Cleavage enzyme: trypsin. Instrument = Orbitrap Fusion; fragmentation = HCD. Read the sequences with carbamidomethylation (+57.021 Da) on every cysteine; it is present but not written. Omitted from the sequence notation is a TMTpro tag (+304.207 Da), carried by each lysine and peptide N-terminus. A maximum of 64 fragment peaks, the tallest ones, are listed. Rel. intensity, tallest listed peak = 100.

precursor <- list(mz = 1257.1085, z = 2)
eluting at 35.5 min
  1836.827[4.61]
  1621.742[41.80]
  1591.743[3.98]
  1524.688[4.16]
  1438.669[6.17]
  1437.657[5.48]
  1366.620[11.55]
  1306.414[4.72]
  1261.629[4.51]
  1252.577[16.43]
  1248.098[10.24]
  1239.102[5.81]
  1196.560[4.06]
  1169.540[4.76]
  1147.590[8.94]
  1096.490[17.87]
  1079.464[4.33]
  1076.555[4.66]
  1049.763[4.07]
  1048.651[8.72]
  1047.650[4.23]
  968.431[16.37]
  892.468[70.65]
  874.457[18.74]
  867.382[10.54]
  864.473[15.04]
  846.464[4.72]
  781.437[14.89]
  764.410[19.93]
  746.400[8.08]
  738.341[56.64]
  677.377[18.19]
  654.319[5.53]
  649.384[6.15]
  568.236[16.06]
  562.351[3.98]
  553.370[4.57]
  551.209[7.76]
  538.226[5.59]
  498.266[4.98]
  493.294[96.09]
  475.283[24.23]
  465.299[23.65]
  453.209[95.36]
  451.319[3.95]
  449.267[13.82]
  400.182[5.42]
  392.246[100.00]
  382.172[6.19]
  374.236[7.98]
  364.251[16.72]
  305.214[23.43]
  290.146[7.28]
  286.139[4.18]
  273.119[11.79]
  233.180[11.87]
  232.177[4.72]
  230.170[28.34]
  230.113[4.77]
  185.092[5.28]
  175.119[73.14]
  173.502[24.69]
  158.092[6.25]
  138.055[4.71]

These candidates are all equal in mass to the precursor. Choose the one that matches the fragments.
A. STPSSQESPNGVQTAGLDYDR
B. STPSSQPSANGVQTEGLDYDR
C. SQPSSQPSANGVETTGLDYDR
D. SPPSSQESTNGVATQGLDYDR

B, i.e. STPSSQPSANGVQTEGLDYDR. For the b and y ions, the match counts are 12 for A, 22 for B, 6 for C and 6 for D.

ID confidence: high, 99%
Peak annotations: 158.092: y1-NH3, 175.119: y1, 185.092: internal PS, 230.113: internal QT, 273.119: y2-NH3, 286.139: internal TPS, 290.146: y2, 305.214: cleaved tag, 364.251: a1, 392.246: b1, 400.182: internal PSSQ, 453.209: y3, 465.299: a2, 475.283: b2-H2O, 493.294: b2, 551.209: y4-NH3, 562.351: a3, 568.236: y4, 649.384: a4, 677.377: b4, 738.341: y6, 746.400: b5-H2O, 764.410: b5, 864.473: a6, 867.382: y7, 874.457: b6-H2O, 892.468: b6, 968.431: y8, 1076.555: b8, 1079.464: y9-NH3, 1096.490: y9, 1147.590: b9, 1248.098: parent-H2O++, 1252.577: y11, 1261.629: b10, 1366.620: y12, 1437.657: y13, 1438.669: y13 iso1, 1524.688: y14, 1621.742: y15, 1836.827: y17